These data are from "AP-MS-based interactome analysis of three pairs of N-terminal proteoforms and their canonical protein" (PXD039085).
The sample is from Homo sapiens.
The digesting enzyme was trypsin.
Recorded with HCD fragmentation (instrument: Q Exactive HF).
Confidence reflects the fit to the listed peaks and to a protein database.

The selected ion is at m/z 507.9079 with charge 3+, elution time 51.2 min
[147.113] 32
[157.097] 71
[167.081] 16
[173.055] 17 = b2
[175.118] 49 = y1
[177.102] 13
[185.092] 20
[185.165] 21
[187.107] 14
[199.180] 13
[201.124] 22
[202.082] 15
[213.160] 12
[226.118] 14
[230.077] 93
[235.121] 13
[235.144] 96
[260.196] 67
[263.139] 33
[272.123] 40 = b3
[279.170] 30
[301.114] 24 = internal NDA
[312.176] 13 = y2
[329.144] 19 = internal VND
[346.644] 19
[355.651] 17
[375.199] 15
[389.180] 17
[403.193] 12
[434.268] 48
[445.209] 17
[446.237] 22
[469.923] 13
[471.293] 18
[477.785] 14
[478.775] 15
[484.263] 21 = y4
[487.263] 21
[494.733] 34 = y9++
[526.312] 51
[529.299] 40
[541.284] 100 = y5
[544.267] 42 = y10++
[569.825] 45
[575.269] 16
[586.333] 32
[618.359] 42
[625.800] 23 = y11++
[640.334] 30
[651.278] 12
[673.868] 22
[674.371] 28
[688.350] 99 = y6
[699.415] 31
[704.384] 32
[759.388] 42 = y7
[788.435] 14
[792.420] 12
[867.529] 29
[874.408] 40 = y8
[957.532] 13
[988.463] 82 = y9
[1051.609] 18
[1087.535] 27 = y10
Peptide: GDVYVNDAFGTAHR
Confidence: 0.99
Next best: nothing close
PTMs: none | Calculated monoisotopic mass: 1520.7008 Da | Error: +0.7 ppm | Matched intensity: 34% | Backbone bonds with an ion: 11 of 13 | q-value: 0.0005 | Observed mass: 1520.702 Da | Residues whose order the peaks leave open: G1-D2, T11-A12